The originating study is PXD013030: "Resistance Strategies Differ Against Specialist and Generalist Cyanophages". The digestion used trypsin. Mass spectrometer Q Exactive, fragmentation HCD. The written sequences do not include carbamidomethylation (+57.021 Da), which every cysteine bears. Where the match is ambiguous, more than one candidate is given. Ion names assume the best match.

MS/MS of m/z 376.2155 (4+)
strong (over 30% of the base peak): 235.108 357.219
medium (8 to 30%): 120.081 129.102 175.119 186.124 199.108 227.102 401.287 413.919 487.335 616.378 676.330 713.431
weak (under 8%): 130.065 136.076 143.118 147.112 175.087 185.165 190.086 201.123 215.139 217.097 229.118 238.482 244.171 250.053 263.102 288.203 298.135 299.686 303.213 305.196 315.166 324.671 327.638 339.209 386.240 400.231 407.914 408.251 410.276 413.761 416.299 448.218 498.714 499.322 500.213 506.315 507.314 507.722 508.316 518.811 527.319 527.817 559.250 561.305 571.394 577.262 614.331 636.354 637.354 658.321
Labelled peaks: 120.081 = immonium F, 175.119 = y1, 186.124 = int(GK), 199.108 = int(PE-CO), 201.123 = int(EV-CO), 227.102 = int(PE), 229.118 = int(EV), 235.108 = a2, 238.482 = y6+++, 244.171 = y4++, 263.102 = b2, 299.686 = y5-H2O++, 303.213 = y2, 315.166 = int(GKE), 357.219 = y6++, 413.761 = y7++, 413.919 = y11+++, 416.299 = y3, 448.218 = b4, 487.335 = y4, 518.811 = y9-H2O++, 527.817 = y9++, 559.250 = b5-H2O, 577.262 = b5, 616.378 = y5, 658.321 = b6-H2O, 676.330 = b6, 713.431 = y6
Best match: DFGKEVIPEALKR
Match confidence: high
Modifications: none
Molecular formula: C68H112N18O20
Precursor mass error: +1.9 ppm
Cleavages seen: 10 of 12
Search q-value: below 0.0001
Precursor neutral mass: 1500.833 Da